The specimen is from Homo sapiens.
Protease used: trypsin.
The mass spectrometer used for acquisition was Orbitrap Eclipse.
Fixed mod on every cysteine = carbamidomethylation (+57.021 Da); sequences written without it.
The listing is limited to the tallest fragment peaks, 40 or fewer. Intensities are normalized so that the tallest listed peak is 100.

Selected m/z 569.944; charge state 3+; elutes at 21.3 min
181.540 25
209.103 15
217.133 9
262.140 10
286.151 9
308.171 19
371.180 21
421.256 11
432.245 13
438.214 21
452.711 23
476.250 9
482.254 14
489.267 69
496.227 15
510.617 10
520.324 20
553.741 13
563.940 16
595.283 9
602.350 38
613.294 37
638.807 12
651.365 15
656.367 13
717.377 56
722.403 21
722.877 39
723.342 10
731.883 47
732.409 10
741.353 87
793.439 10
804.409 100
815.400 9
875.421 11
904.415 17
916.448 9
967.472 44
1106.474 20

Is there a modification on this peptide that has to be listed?
No modifications to list.

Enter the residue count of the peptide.
It has 15 residues.

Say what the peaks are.
262.14 [y2 +DK]; 432.25 [y4 +GL]; 489.27 [y5 +G]; 602.35 [y6 +I]; 717.38 [y7 +D]; 804.41 [y8 +S]; 967.47 [y9 +Y]; 286.15 [b2 +ER]; 613.29 [b5 +PTE]; 741.35 [b6 +Q]; 371.18 [b6(2+)]; 904.42 [b7 +Y]; 452.71 [b7(2+)]; 496.23 [b8(2+) +S]; 1106.47 [b9 +D]; 553.74 [b9(2+)]; 595.28 [b5-H2O]; 723.34 [b6-H2O]; 563.94 [parent-H2O(3+)]

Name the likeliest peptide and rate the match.
ERPTEQYSDIGGLDK
Match probability: 99%
Not ruled out: none